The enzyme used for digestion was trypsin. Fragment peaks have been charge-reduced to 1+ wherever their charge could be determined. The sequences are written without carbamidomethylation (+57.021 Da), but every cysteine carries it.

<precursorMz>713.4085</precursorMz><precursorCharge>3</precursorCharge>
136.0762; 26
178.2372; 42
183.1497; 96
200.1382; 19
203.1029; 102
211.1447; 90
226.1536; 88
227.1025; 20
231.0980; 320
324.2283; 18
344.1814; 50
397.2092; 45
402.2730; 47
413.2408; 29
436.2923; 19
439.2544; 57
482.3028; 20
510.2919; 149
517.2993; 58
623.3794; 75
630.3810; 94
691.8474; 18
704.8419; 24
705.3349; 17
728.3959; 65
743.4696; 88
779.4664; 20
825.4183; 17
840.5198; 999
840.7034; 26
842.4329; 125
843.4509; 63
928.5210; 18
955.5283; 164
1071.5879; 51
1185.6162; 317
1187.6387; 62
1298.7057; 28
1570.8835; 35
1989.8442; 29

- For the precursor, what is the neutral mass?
  Neutral mass = 3 × (m/z − 1.00728) = 2137.204 Da.

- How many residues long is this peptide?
  19 residues in total.

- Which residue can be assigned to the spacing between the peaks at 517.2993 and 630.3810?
  Subtraction gives 113.0817, which matches the residue mass of leucine or isoleucine (L/I) (113.0841).

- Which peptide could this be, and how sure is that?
  TELPKPIYENIPLIDAIAK (confidence 99%)

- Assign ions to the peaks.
  402.2730 y4, 517.2993 y5 +D, 630.3810 y6 +I, 743.4696 y7 +L, 840.5198 y8 +P, 231.0980 b2 +TE, 344.1814 b3 +L, 779.4664 b7, 1071.5879 b9 +YE, 1185.6162 b10 +N, 1298.7057 b11 +I, 200.1382 y2-H2O, 203.1029 a2, 183.1497 int(LP-CO), 211.1447 int(LP), 226.1536 int(PK), 324.2283 int(IPL), 413.2408 int(LIDA), 436.2923 int(LPKP), 439.2544 int(PLID), 510.2919 int(PLIDA), 623.3794 int(PLIDAI), 728.3959 int(PKPIYE), 136.0762 imm Y

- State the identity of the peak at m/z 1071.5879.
  m/z 1071.5879 is b9: the first 9 residues (TELPKPIYE), charge 1+.

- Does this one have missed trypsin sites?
  Count: 0.

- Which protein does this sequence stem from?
  Uncharacterized protein LOC113494126 isoform X1 (LOC113494126, A0A7E5VIJ3, Trichoplusia ni), residues 3956 to 3974.

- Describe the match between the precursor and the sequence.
  That is an error of +0.1 ppm, since the calculated m/z is 713.4084.